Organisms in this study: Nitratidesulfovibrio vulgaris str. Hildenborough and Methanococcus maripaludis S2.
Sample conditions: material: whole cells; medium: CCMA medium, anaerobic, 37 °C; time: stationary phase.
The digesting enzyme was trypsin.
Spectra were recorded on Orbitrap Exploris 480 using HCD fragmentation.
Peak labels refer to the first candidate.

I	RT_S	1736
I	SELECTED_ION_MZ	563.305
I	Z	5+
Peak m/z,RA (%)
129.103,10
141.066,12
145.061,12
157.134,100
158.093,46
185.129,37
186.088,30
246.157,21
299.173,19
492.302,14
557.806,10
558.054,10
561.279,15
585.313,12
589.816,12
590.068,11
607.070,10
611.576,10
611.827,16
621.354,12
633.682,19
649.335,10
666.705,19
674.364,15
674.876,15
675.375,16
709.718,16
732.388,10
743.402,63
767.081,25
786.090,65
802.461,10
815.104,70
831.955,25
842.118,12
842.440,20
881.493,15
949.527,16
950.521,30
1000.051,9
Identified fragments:
- 246.157: y2
- 561.279: y4
- 674.364: y5
- 802.461: y6
- 949.527: y7
- 674.876: y11^2+
- 732.388: y12^2+
- 831.955: y14^2+
- 881.493: y15^2+
- 633.682: y16^3+
- 666.705: y17^3+
- 709.718: y18^3+
- 743.402: y19^3+
- 767.081: y20^3+
- 786.090: y21^3+
- 815.104: y22^3+
- 185.129: b2
- 299.173: b3
- 158.093: y1-NH3
- 157.134: a2
- 145.061: int. SG
- 186.088: int. NA
- 675.375: y11^2+ isotope
Plausible peptides:
- ALNASGATEVHVAKDAAEKFKLWEAR (confidence 99%)
Molecular formula: C125H198N36O38 | Intensity explained: 76% | Organism: Nitratidesulfovibrio vulgaris | Order not fixed by the main ion series: A1-L2, A13-K14, A16-K19, W23-E24, A25-R26